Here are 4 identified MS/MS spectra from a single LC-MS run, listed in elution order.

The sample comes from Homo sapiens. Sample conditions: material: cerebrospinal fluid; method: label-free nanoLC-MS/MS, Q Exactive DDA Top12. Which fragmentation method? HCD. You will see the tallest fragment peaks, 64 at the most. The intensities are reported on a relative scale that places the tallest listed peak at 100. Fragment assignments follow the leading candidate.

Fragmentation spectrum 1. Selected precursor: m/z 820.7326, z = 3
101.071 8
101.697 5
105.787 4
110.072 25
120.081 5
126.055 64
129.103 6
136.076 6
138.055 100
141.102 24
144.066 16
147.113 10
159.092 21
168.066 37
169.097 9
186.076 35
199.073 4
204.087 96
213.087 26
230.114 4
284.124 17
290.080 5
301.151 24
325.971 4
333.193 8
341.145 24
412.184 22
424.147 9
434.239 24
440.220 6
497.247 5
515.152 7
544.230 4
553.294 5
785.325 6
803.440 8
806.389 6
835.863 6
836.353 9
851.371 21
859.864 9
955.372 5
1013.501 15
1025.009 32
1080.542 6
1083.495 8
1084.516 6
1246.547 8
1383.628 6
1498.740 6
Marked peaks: y1 = 147.113 | y2 = 333.193 | y3 = 434.239 | y11 = 1383.628 | y18++ = 1025.009 | b2 = 169.097 | b3 = 284.124 | b4 = 412.184 | y1-H2O = 129.103 | a2 = 141.102 | internal PDQ = 341.145 | internal PGEGVL = 553.294 | Q immonium = 101.071 | H immonium = 110.072 | Y immonium = 136.076 | W immonium = 159.092
Best candidate: APDQPGEGVLLHYSYDNGITWK
ID confidence: fairly confident, 90%
PTMs: none | Formula: C112H162N28O35 | Monoisotopic mass: 2459.1757 Da | Neutral mass: 2459.176 Da

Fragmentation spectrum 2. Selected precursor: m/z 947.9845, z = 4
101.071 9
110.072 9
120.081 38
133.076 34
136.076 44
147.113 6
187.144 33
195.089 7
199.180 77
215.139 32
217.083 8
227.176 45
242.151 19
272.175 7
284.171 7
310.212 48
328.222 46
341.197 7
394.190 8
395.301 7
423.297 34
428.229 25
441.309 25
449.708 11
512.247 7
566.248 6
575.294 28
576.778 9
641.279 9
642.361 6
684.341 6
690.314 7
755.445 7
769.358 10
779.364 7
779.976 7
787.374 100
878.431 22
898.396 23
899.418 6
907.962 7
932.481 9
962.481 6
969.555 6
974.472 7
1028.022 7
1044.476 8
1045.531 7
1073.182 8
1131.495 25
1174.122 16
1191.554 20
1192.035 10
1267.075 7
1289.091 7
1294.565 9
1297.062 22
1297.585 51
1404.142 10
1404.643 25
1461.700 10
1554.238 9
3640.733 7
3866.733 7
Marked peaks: y1 = 147.113 | y2 = 284.171 | y3 = 341.197 | y4 = 428.229 | y5 = 575.294 | y6 = 690.314 | y7 = 787.374 | y7++ = 394.190 | y9 = 1044.476 | y10 = 1131.495 | y10++ = 566.248 | y11 = 1294.565 | y24++ = 1404.142 | b2 = 227.176 | b3 = 328.222 | b4 = 441.309 | b20++ = 1174.122 | y7-H2O = 769.358 | y8-NH3 = 898.396 | y8-NH3++ = 449.708 | b3-H2O = 310.212 | b4-H2O = 423.297 | a2 = 199.180 | internal LT-CO = 187.144 | internal GH = 195.089 | internal LT = 215.139 | internal SE = 217.083 | internal LQ = 242.151 | Q immonium = 101.071 | H immonium = 110.072 | F immonium = 120.081 | Y immonium = 136.076 | y24++ iso1 = 1404.643
Best candidate: ILTILQWLTLPDHERPSVYAFYSEQPDFSGHK with an M+1 precursor
ID confidence: fairly confident, 90%
PTMs: none | Formula: C177H259N43O50 | Monoisotopic mass: 3786.9046 Da | Neutral mass: 3787.909 Da (M+1 peak)

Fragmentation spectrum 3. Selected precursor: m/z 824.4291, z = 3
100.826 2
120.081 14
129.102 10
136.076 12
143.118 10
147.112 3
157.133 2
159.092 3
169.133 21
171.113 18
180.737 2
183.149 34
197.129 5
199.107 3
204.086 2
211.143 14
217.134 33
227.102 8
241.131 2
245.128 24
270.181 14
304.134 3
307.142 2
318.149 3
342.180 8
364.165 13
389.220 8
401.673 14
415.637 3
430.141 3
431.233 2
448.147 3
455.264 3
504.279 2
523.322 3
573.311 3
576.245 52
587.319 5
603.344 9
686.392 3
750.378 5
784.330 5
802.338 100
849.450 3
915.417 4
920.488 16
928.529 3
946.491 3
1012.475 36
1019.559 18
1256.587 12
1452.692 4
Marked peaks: y1 = 147.112 | y2 = 307.142 | y3 = 364.165 | y5 = 576.245 | y7 = 802.338 | y7++ = 401.673 | y8 = 915.417 | y9 = 1012.475 | y11 = 1256.587 | y13 = 1452.692 | b9 = 920.488 | b10 = 1019.559 | y1-H2O = 129.102 | y7-H2O = 784.330 | b4-H2O = 431.233 | internal GI-CO = 143.118 | internal VP-CO = 169.133 | internal GI = 171.113 | internal PI-CO = 183.149 | internal VP = 197.129 | internal PE-CO = 199.107 | internal PI = 211.143 | internal PF-CO = 217.134 | internal PE = 227.102 | internal PF = 245.128 | internal PFP = 342.180 | internal PDGC[Carbamidomethyl] = 430.141 | internal PFPI = 455.264 | F immonium = 120.081
Best candidate: [Acetyl]-AVVHGILMGVPVPFPIPEPDGC[Carbamidomethyl]K
ID confidence: fairly confident, 90%
PTMs: acetylation on the N-terminus and carbamidomethylation on C22 | Formula: C114H179N27O30S2 | Monoisotopic mass: 2470.2753 Da | Neutral mass: 2470.265 Da

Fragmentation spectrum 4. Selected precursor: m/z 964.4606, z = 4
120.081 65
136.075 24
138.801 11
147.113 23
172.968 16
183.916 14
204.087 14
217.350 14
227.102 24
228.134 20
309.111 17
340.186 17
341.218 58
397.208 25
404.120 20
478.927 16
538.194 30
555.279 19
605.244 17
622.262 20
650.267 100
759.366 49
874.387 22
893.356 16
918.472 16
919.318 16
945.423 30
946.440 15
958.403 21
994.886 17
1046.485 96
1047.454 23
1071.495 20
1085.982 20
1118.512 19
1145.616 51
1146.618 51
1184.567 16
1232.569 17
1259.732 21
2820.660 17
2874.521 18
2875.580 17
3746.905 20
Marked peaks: y1 = 147.113 | y3 = 397.208 | y5 = 555.279 | y7 = 759.366 | y8 = 874.387 | y9 = 945.423 | y10 = 1046.485 | y12 = 1232.569 | b6 = 650.267 | a6 = 622.262 | internal VQ = 228.134 | internal LVQ = 341.218 | internal C[Carbamidomethyl]GDA = 404.120 | F immonium = 120.081 | Y immonium = 136.075
Best candidate: FC[Carbamidomethyl]GDAVPGSISSEGNELLVQFVSDLSVTADGFSASYK with an M+1 precursor
ID confidence: fairly confident, 90%
PTMs: carbamidomethylation on C2 | Formula: C169H257N41O60S | Monoisotopic mass: 3852.8040 Da | Neutral mass: 3853.813 Da (M+1 peak)